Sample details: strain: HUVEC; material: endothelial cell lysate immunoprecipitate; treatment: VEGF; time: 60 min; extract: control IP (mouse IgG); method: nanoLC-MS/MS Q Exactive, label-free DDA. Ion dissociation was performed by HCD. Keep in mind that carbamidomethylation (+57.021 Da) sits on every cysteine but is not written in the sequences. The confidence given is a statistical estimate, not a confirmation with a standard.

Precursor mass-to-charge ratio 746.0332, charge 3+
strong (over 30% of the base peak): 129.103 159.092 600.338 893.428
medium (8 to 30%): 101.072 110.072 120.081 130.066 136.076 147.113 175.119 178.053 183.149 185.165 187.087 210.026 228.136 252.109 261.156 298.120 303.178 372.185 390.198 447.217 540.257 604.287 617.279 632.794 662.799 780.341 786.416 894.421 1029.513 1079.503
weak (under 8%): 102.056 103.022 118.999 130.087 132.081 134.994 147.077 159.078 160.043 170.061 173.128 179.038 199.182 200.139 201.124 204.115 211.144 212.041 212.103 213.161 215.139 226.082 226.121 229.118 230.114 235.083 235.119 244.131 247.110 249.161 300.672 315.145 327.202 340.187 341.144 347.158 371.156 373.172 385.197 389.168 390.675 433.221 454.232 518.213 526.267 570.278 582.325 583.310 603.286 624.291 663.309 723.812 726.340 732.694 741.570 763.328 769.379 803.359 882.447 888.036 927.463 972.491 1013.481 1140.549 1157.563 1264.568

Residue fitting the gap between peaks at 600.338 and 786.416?
Gap: 186.078 | Match: tryptophan (W) | Residue mass: 186.079

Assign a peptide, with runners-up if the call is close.
NHHEVYLWQGWWPIENK
Posterior probability: 0.99
Alternatives: none in contention

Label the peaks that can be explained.
101.072 = imm(Q), 102.056 = imm(E), 110.072 = imm(H), 129.103 = y1-H2O, 130.087 = y1-NH3, 136.076 = imm(Y), 147.113 = y1, 159.092 = imm(W), 183.149 = internal PI-CO, 187.087 = y3-NH3++, 201.124 = internal EV-CO, 211.144 = internal PI, 229.118 = internal EV, 235.083 = b2-NH3, 244.131 = y2-NH3, 252.109 = b2, 261.156 = y2, 300.672 = y5++, 315.145 = internal WQ, 340.187 = internal PIE, 371.156 = b3-H2O, 372.185 = y3-H2O, 373.172 = y3-NH3, 385.197 = y6-NH3++, 389.168 = b3, 390.198 = y3, 390.675 = b6++, 447.217 = b7++, 454.232 = internal PIEN, 518.213 = b4, 526.267 = internal WPIE, 540.257 = b8++, 570.278 = y9-H2O++, 582.325 = y5-H2O, 583.310 = y5-NH3, 600.338 = y5, 604.287 = b9++, 617.279 = b5, 624.291 = b10-NH3++, 632.794 = b10++, 769.379 = y6-NH3, 780.341 = b6, 786.416 = y6, 893.428 = b7, 972.491 = y7, 1029.513 = y8, 1079.503 = b8, 1140.549 = y9-NH3, 1157.563 = y9

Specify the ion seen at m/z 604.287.
m/z 604.287 is labelled b9++, which refers to the first 9 residues (NHHEVYLWQ), charge 2+.

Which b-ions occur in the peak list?
b2, b3, b4, b5, b6, b7, b8, b9 and b10.